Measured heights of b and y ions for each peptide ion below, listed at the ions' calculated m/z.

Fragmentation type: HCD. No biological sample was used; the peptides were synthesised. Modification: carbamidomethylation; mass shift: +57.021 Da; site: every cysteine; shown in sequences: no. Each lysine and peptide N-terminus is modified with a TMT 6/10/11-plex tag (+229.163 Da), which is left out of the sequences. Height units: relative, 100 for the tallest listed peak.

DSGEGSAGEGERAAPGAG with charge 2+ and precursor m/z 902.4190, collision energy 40
147.076 4 y(2)
204.098 10 y(3)
301.151 100 y(4)
345.197 93 b(1)
372.188 15 y(5)
432.229 23 b(2)
489.251 17 b(3)
599.326 25 y(7)
618.293 30 b(4)
675.315 14 b(5)
681.310 24 b(12)++
686.808 2 y(16)++
716.829 6 b(13)++
728.369 3 y(8)
752.347 10 b(14)++
762.347 22 b(6)
785.390 31 y(9)
800.874 1 b(15)++
829.384 4 b(16)++
833.384 17 b(7)
864.903 3 b(17)++
890.405 14 b(8)
914.433 2 y(10)
971.454 9 y(11)
1019.448 18 b(9)
1042.491 7 y(12)
1076.469 6 b(10)
1129.523 5 y(13)
1186.545 22 y(14)
1205.512 8 b(11)
1315.587 3 y(15)
1372.609 9 y(16)
1459.641 29 y(17)
1503.687 1 b(14)

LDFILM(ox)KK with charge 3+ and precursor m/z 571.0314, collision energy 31
343.254 40 b(1)
367.270 18 y(2)++
376.276 25 y(1)
440.788 13 y(3)++
458.281 100 b(2)
497.330 25 y(4)++
553.872 13 y(5)++
605.350 15 b(3)
627.406 85 y(6)++
684.920 32 y(7)++
718.434 18 b(4)
733.534 4 y(2)
831.518 8 b(5)
978.553 2 b(6)
1335.811 2 b(7)

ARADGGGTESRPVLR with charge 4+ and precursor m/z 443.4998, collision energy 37
175.119 53 y(1)
229.158 16 b(2)++
242.666 16 y(4)++
264.676 2 b(3)++
288.203 12 y(2)
301.207 8 b(1)
320.716 3 y(5)++
322.190 86 b(4)++
350.701 4 b(5)++
364.232 100 y(6)++
379.211 3 b(6)++
387.271 11 y(3)
407.722 13 b(7)++
428.754 13 y(7)++
429.892 18 b(11)+++
458.246 26 b(8)++
462.243 6 b(12)+++
479.277 6 y(8)++
484.324 94 y(4)
490.931 1 y(14)+++
495.265 15 b(13)+++
507.788 13 y(9)++
522.767 52 b(9)++
532.960 8 b(14)+++
536.299 15 y(10)++
564.810 62 y(11)++
566.283 11 b(10)++
622.323 13 y(12)++
643.372 2 b(4)
657.842 8 y(13)++
700.394 1 b(5)
814.437 3 b(7)
915.485 3 b(8)
1044.527 1 b(9)